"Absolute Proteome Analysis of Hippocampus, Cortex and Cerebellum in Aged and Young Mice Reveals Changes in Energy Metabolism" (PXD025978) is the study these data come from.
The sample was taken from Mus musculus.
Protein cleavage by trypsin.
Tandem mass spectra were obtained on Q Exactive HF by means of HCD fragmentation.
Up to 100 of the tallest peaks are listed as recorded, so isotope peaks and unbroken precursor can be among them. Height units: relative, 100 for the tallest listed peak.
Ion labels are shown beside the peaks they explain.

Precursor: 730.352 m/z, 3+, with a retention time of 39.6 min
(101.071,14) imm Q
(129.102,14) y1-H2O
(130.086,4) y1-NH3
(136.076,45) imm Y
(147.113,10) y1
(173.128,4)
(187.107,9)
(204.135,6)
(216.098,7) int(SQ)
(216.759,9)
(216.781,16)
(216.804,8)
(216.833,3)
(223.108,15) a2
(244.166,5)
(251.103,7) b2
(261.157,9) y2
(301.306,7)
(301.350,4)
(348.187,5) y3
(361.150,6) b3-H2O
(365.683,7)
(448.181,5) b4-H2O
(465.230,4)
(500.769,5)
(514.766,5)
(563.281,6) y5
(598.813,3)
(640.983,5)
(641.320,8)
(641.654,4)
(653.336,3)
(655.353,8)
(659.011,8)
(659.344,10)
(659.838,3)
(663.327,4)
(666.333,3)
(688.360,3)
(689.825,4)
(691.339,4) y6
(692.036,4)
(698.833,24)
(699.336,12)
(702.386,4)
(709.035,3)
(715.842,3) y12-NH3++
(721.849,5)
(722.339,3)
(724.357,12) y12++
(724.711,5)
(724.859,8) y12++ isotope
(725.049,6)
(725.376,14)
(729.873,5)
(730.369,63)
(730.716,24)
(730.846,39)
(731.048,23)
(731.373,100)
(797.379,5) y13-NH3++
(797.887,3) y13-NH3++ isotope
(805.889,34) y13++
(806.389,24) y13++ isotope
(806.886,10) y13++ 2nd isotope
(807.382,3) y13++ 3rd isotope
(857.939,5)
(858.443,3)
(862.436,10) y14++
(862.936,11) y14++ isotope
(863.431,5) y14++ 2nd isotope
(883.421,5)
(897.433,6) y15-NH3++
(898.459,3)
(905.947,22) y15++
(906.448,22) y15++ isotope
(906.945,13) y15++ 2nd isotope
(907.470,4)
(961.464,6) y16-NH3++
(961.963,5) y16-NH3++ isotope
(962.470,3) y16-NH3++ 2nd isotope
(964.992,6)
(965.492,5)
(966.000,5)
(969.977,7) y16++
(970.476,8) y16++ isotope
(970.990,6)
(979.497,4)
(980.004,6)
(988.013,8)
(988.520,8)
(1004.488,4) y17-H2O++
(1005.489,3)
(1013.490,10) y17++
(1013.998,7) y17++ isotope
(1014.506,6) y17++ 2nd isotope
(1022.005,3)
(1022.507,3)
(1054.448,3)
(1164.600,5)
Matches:
  YSQSIYMQNRNIQTNSNK	almost certain, 99%
Mods: none
Molecular formula: C91H145N29O32S
Calculated monoisotopic mass: 2188.0331 Da
Matched intensity: 41%
Bond coverage: 11 of 17
Protein match: Plakophilin-2 (Pkp2, Q9CQ73)
Protein positions: 540-557
Protein's organism: Mus musculus
Residues whose order the peaks leave open: M7-I12, T14-N15